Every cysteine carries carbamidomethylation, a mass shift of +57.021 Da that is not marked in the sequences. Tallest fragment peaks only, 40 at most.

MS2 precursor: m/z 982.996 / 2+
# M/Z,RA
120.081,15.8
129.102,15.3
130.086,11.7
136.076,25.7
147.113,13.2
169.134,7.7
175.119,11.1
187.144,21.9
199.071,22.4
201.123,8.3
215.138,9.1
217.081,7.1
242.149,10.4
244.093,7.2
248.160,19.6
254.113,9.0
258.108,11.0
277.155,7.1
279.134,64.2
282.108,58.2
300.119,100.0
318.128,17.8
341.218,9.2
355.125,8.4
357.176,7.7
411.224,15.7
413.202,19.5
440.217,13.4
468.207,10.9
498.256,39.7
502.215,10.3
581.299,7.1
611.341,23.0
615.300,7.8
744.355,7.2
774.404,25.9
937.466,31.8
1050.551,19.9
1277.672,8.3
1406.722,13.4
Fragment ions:
y1: 147.113
y2: 248.160
y3: 411.224
y4: 498.256
y5: 611.341
y6: 774.404
y7: 937.466
y8: 1050.551
y10: 1277.672
y11: 1406.722
b2: 217.081
b3: 318.128
y1-H2O: 129.102
y1-NH3: 130.086
b2-H2O: 199.071
b3-H2O: 300.119
b4-H2O: 413.202
int(TI-CO): 187.144
int(LS): 201.123
int(TI): 215.138
int(IQ): 242.149
int(EN): 244.093
int(QE): 258.108
int(LY): 277.155
int(NLL): 341.218
int(ENL): 357.176
int(LYY): 440.217
immonium Y: 136.076
Peptide: DTTIQENLLYYLSYTK
Reliability: 99%
Mods: none
Formula: C90H137N19O30
Theoretical neutral mass: 1963.9779 Da
Bond coverage: 12 of 15
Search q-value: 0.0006
Precursor neutral mass: 1963.977 Da

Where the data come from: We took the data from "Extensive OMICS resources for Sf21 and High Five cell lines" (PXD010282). The study's record names Spodoptera frugiperda and Trichoplusia ni. Experimental condition: strain: Sf21; material: cells; extract: tryptic peptides, high pH reversed-phase prefractionated; method: MaxQuant Andromeda peak list, HCD FTMS. Protease for the digest: trypsin. The software merged each recognised isotope cluster into one peak at charge 1.